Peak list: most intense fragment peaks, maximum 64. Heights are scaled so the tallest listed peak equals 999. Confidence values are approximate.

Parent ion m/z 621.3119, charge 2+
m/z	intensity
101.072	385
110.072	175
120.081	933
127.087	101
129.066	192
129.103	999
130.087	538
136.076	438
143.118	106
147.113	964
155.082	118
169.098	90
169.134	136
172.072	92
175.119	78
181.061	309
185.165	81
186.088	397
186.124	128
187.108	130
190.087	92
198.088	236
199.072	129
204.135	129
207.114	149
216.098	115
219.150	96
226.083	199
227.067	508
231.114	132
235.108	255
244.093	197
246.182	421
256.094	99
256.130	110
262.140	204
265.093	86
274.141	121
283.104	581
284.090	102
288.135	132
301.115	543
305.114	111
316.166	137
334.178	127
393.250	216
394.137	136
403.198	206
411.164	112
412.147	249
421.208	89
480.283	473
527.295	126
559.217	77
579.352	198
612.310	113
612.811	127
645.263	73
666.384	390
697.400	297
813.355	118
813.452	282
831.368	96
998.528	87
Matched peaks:
a1	101.07
Imm-F	120.08
y1-H2O	129.10
y1-NH3	130.09
y1	147.11
int(SV-H2O)	169.10
int(GQ)	186.09
int(SV)	187.11
int(FS-CO)	207.11
a2	216.10
b2-H2O	226.08
b2-NH3	227.07
int(FS)	235.11
b2	244.09
y2	246.18
int(SVS-H2O)	256.13
int(SVS)	274.14
b3-H2O	283.10
b3-NH3	284.09
b3	301.12
int(FSV-H2O)	316.17
int(FSV)	334.18
y3	393.25
b4-H2O	411.16
b4-NH3	412.15
int(FSVS)	421.21
y4	480.28
b5-NH3	559.22
y5	579.35
precursor-H2O(2+)	612.31
precursor-H2O(2+)+i	612.81
b6-H2O	645.26
y6	666.38
y7	813.45
b8-H2O	831.37
y9	998.53
Peptide call: QN(+0.98)GQFSVSFVK (99%)
Modifications: deamidation on N2
Theoretical neutral mass: 1240.6088 Da
Precursor error: +0.4 ppm
Explained intensity: 71%
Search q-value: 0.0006
Observed mass: 1240.609 Da
Residues the ladder does not order: Q1-N2

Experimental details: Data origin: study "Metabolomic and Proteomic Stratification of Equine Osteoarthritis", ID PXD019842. Organism(s): Equus caballus. Conditions of this sample: material: synovial fluid; extract: ProteoMiner depleted. Proteins were digested with trypsin. The experiment used Q Exactive as its mass spectrometer.